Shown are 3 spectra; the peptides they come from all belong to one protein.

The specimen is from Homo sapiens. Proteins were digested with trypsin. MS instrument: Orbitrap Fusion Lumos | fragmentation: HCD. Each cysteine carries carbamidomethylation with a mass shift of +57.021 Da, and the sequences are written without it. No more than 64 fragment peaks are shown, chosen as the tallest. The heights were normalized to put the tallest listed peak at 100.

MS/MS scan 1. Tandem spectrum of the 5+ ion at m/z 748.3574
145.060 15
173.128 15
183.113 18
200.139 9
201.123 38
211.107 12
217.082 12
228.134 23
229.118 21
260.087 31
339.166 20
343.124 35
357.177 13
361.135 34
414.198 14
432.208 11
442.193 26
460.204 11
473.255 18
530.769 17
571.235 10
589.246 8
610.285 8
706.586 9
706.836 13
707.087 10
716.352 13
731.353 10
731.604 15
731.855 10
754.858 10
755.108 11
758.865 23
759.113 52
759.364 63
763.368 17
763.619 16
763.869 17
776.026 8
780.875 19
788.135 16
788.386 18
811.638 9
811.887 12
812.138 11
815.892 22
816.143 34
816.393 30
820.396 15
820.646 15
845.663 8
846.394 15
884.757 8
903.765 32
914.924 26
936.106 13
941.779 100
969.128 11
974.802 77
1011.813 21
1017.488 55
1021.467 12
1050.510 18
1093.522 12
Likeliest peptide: SGDTVEVQVNGNLVREPDHMELEEDRAGQLNMR, secure
Ion assignments: b2 at 145.060, int TV-CO at 173.128, int TV-H2O at 183.113, int VQ-CO at 200.139, int TV at 201.123, int VE-H2O at 211.107, int DT at 217.082, int VQ at 228.134, int VE at 229.118, b3 at 260.087, int EVQ-H2O at 339.166, b4-H2O at 343.124, int EVQ at 357.177, b4 at 361.135, a5 at 432.208, b5-H2O at 442.193, b5 at 460.204, y8^2 at 473.255, y9^2 at 530.769, b6-H2O at 571.235, b6 at 589.246, y15^3 at 610.285, y12^2 at 716.352, y19^3 at 776.026, y13^2 at 780.875, y14^2 at 846.394, y22^3 at 884.757, y23^3 at 903.765, y15^2 at 914.924, y24^3 at 941.779, y25^3 at 974.802, y26^3 at 1017.488, y27^3 at 1050.510, y28^3 at 1093.522

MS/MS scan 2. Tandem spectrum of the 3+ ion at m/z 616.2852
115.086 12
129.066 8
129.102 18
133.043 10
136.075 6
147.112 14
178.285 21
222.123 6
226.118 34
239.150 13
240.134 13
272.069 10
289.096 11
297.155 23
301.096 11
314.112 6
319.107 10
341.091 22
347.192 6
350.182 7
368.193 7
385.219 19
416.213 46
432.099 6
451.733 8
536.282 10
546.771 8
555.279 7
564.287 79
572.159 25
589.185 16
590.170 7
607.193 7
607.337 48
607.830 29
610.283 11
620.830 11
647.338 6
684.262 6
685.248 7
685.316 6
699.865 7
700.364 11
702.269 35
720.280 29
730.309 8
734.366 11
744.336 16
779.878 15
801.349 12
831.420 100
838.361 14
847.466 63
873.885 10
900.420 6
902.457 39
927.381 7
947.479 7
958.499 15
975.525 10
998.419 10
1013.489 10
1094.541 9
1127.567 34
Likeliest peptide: QCCGTLPQAPSGKDAEK, secure
Ion assignments: y1-H2O at 129.102, imm. C(cam) at 133.043, y1 at 147.112, int PQ at 226.118, b2-NH3 at 272.069, b2 at 289.096, int PQA at 297.155, int CGT-H2O at 301.096, int CGT at 319.107, y3 at 347.192, y8^2 at 416.213, b3-NH3 at 432.099, y9^2 at 451.733, y11-H2O^2 at 555.279, y11^2 at 564.287, b5-H2O at 589.185, b5-NH3 at 590.170, b5 at 607.193, prec-H2O^3 at 610.283, y12^2 at 620.830, y6 at 647.338, y14^2 at 699.865, y14^2 13C at 700.364, b6-H2O at 702.269, b6 at 720.280, y7 at 734.366, y15^2 at 779.878, y8 at 831.420, y9 at 902.457, b8-H2O at 927.381, b9-H2O at 998.419, y10-NH3 at 1013.489, y11 at 1127.567

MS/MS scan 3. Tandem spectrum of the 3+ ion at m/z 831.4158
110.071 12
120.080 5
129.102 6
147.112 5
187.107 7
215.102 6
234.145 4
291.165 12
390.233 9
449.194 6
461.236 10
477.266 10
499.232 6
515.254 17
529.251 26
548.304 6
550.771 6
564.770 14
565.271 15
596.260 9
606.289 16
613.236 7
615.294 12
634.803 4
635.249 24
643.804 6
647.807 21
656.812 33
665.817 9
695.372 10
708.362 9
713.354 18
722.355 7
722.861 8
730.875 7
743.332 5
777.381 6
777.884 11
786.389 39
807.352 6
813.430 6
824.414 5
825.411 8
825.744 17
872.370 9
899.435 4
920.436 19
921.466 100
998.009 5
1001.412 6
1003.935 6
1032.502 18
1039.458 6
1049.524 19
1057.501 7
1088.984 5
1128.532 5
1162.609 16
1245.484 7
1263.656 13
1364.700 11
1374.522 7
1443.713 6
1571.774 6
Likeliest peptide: DVFHNHGIHATTIQPEFASVGSK, secure
Ion assignments: imm. H at 110.071, imm. F at 120.080, y1-H2O at 129.102, y1 at 147.112, a2 at 187.107, b2 at 215.102, y2 at 234.145, y3 at 291.165, y4 at 390.233, y9^2 at 461.236, y5 at 477.266, b4 at 499.232, b9^2 at 529.251, y6 at 548.304, b10^2 at 564.770, b10^2 13C at 565.271, b11-H2O^2 at 606.289, b11^2 at 615.294, b12-H2O^2 at 656.812, b12^2 at 665.817, y7 at 695.372, b13-H2O^2 at 713.354, b13^2 at 722.355, b13^2 13C at 722.861, b14-H2O^2 at 777.381, b14-H2O^2 13C at 777.884, b14^2 at 786.389, b7 at 807.352, y8 at 824.414, prec-H2O^3 at 825.411, prec-NH3^3 at 825.744, b16^2 at 899.435, b8 at 920.436, y9 at 921.466, y10-NH3 at 1032.502, y10 at 1049.524, b9 at 1057.501, b10 at 1128.532, y11 at 1162.609, y12 at 1263.656, y13 at 1364.700, b13 at 1443.713, b14 at 1571.774

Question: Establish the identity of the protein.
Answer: Proton-coupled zinc antiporter SLC30A1 (SLC30A1, Q9Y6M5).

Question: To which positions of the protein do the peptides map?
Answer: SGDTVEVQVNGNLVREPDHMELEEDRAGQLNMR (214-246), DVFHNHGIHATTIQPEFASVGSK (405-427), QCCGTLPQAPSGKDAEK (445-461).

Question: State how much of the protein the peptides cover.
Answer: 73 of 507 residues, which is 14%.